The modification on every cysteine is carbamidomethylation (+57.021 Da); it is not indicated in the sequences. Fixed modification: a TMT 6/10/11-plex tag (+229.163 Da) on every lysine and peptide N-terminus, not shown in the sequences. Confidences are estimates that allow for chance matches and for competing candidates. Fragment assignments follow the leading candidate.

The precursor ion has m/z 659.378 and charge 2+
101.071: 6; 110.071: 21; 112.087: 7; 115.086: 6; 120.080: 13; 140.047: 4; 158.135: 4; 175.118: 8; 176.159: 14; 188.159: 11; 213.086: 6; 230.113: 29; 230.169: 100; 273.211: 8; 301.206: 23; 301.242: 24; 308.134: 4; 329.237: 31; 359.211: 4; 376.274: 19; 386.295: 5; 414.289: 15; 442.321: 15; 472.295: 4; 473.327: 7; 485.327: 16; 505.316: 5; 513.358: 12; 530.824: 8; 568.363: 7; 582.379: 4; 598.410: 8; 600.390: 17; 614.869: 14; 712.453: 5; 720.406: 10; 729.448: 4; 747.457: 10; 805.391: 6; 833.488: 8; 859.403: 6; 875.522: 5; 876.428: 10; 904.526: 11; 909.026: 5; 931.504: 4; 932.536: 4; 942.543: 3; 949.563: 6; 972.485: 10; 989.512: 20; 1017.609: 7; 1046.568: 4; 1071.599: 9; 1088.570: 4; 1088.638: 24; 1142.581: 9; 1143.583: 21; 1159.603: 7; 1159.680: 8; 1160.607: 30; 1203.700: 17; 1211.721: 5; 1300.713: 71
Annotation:
ion	m/z
y2 +PN	230.113
y7	805.391
y8 +A	876.428
y9 +I	989.512
b1 +V	329.237
b2 +I	442.321
b3 +A	513.358
b4 +S	600.390
b5 +F	747.457
b6 +Q	875.522
b7 +G	932.536
b8 +R	1088.638
y2-NH3	213.086
y8-NH3	859.403
y9-NH3	972.485
b4-H2O	582.379
b5-H2O	729.448
a1	301.242
Q immonium	101.071
R-NH3 immonium	112.087
F immonium	120.080
whole tag	230.169
Suggested sequence: VIASFQGRPN
Conf.: 0.99
Close rivals: n/a
Modifications: only the fixed ones
Bond coverage: 8 of 9
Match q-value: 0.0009
From protein: Tudor domain-containing protein (NEMVEDRAFT_v1g248415, A7T0X8)
Neutral mass: 1316.741 Da
Peptide ends: one end was not made by the enzyme
Residues whose order the peaks leave open: P9-N10

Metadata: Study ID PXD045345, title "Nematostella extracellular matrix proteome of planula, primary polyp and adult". Source species: Nematostella vectensis. Experimental condition: material: decellularized mesoglea (extracellular matrix). Digestion of the proteins employed trypsin. The instrument used was Q Exactive.